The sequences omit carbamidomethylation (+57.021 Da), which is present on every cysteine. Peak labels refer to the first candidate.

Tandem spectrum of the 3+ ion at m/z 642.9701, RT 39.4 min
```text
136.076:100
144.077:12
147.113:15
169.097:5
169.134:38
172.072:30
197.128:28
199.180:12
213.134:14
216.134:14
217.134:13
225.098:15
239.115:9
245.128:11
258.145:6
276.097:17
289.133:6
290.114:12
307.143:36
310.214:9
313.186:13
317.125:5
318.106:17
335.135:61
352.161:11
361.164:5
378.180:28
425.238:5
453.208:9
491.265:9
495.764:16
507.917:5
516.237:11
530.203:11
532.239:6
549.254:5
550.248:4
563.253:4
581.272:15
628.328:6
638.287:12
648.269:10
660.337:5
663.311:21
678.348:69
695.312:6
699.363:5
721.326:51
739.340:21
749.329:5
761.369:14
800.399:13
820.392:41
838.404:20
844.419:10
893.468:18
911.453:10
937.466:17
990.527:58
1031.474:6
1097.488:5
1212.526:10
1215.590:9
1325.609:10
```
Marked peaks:
immonium Y	136.076
b3	335.135
y2	307.143
b2	172.072
y3	378.180
y11^2	663.311
b3-NH3	318.106
y8	937.466
y1	147.113
y13^2	761.369
y7	800.399
y2-NH3	290.114
a2	144.077
y10	1212.526
y11	1325.609
int. PVL	310.214
y4	491.265
y5	628.328
y2-H2O	289.133
y6	699.363
y9^2	549.254
int. PVLD	425.238
b3-H2O	317.125
y9	1097.488
Candidate: NGYAPVLDCHTAHIACK
Probability: 99%
Chemical formula: C82H127N25O25S2; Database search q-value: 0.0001; Order not fixed by the main ion series: N1-G2, P5-V6

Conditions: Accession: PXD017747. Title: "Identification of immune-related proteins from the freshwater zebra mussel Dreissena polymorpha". Biological source: Dreissena polymorpha. Digestion was done with trypsin. The experiment used Q Exactive HF as its mass spectrometer.